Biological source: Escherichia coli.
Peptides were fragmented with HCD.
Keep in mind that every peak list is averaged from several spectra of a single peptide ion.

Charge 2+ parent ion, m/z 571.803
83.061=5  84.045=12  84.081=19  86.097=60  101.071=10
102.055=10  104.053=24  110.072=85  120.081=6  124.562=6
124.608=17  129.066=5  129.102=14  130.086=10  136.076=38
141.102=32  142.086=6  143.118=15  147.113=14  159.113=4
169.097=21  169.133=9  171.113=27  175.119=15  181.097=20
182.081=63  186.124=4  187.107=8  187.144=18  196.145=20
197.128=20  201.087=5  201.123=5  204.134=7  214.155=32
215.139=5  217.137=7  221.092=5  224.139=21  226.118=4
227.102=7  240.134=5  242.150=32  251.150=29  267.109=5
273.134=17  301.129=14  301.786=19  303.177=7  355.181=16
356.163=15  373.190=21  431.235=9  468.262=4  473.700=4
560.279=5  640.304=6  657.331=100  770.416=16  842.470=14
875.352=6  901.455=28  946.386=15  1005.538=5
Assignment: QLMIPEQQR (99%)
PTMs: none
Intensity explained: 40%
Bond coverage: 7 of 8
Protein match: Sensor protein KdpD (kdpD, P21865)
Species: Escherichia coli
Assigned peaks:
mz,ion
657.331,y5
86.097,Imm-L/I
214.155,a2
242.150,b2
901.455,y7
104.053,Imm-M
373.190,b3
224.139,b2-H2O
355.181,b3-H2O
770.416,y6
175.119,y1
356.163,b3-NH3
84.045,Imm-E-H2O
101.071,a1
102.055,Imm-E
431.235,y3
303.177,y2
640.304,y5-NH3
560.279,y4
468.262,b4-H2O